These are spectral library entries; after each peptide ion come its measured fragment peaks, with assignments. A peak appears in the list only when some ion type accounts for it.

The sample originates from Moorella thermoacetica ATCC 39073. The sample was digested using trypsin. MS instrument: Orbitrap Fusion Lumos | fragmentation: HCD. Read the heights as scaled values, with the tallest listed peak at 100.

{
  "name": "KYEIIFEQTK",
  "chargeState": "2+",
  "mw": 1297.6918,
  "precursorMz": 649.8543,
  "mass_to_charge": [120.081,129.102,130.086,136.076,147.113,248.160,274.154,275.140,292.166,359.194,376.220,403.200,405.175,406.197,421.202,505.260,506.294,534.294,647.380,652.332,765.415,878.498,923.481,989.525,1007.538,1170.599],
  "I": [8,100,18,17,44,12,8,8,9,10,6,7,7,7,6,12,7,7,7,32,30,25,6,9,40,41],
  "label": ["imm. F","y1-H2O+","y1-NH3+","imm. Y","y1+","y2+","b2-H2O+","b2-NH3+","b2+","y3-NH3+","y3+","b3-H2O+","internal FEQ","internal YEI","b3+","y4+","a4+","b4+","b5+","y5+","y6+","y7+","b7+","y8-H2O+","y8+","y9+"]
}
Probability correct: 99%